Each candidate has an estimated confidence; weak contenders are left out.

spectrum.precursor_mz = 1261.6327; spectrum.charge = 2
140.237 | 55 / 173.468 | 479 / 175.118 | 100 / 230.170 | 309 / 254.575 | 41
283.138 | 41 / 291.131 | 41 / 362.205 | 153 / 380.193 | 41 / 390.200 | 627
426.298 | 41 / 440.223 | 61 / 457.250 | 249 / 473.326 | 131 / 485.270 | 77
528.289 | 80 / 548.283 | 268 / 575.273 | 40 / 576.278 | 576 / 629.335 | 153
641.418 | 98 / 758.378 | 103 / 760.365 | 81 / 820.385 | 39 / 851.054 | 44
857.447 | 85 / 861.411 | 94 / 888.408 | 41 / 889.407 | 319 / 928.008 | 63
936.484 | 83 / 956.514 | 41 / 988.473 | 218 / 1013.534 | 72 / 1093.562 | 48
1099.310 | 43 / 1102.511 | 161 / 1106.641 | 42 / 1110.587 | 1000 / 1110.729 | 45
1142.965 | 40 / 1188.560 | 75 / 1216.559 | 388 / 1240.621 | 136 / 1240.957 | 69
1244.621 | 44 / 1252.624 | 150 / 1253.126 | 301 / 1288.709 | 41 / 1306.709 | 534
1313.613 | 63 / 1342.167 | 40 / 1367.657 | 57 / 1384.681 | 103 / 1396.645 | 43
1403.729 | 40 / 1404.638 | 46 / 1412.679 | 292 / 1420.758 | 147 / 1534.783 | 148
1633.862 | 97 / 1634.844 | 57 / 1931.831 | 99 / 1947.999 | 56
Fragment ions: y1 at 175.118; y4 at 457.250; y5 at 528.289; y6 at 629.335; y7 at 758.378; y8 at 857.447; y9 at 956.514; y10 at 1013.534; y11 at 1110.587; y13 at 1306.709; y14 at 1420.758; y15 at 1534.783; y16 at 1633.862; b1 at 390.200; b2 at 576.278; b4 at 760.365; b5 at 889.407; b6 at 988.473; b7 at 1102.511; b8 at 1216.559; b9 at 1313.613; b10 at 1412.679; y4-NH3 at 440.223; y11-NH3 at 1093.562; y14-NH3 at 1403.729; a1 at 362.205; a2 at 548.283; a5 at 861.411; a8 at 1188.560; a10 at 1384.681; p-H2O 2+ at 1252.624; p-NH3 2+ at 1253.126; int. PAN at 283.138; whole tag at 230.170
Putative peptide: (tmt)-C(cam)WPSEVNNPVPGVVETAPANR (very high, 99%)
Mods: a TMT 6/10/11-plex tag on the N-terminus and carbamidomethylation on C1; Formula: C107[13C]4H173N30[15N]O34S; Intensity explained: 77%; Bond coverage: 17 of 20; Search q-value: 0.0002; Residues the ladder does not order: P3-S4, P18-N20

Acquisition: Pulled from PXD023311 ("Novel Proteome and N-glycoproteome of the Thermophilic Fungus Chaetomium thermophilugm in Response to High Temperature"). Species sampled: Thermochaetoides thermophila. The sample: strain: CGMCC 3.17990; material: mycelium; medium: CCM medium; time: 3 days growth; temperature: 30, 50 and 55 °C mixed in one TMT set; fraction: 3. enzyme=trypsin. Fragmentation by HCD; spectra measured on Q Exactive Plus.